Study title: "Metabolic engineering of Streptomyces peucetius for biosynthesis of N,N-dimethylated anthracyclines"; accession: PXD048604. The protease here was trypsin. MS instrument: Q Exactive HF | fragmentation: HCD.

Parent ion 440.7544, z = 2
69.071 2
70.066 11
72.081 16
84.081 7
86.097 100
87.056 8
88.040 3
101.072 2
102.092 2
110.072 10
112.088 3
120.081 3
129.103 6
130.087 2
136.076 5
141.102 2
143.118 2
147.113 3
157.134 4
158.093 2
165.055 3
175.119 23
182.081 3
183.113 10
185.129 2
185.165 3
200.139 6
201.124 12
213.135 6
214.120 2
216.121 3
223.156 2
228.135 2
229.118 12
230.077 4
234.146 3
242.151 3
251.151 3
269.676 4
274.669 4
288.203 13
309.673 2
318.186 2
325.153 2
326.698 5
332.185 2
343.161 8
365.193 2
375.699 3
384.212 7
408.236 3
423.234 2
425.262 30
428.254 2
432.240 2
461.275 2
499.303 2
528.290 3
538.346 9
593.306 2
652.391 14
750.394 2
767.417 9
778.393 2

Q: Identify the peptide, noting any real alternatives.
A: LDNLHIR
Probability correct: 0.99

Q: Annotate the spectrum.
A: L/I immonium 86.097, y3 425.262, y1 175.119, y5 652.391, y2 288.203, a2 201.124, b2 229.118, H immonium 110.072, y4 538.346, y6 767.417, N immonium 87.056, b3 343.161, y6^2 384.212, internal-NL-28 200.139, y5^2 326.698, y4^2 269.676, internal-DN 230.077, internal-LH 251.151, y6-17^2 375.699, D immonium 88.040, y3-17 408.236, R-17 immonium 112.088, prec-17^2 432.240, internal-NL 228.135, y1-17 158.093, y5-17^2 318.186, b5 593.306, internal-NLH 365.193, y6-17 750.394, internal-LH-28 223.156, b3-18 325.153

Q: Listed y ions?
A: y1, y2, y3, y4, y5 and y6.

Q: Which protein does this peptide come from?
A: Chorismate synthase (aroC, A0ABY6I2N3), residues 388 to 394.

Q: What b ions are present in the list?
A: b2, b3 and b5.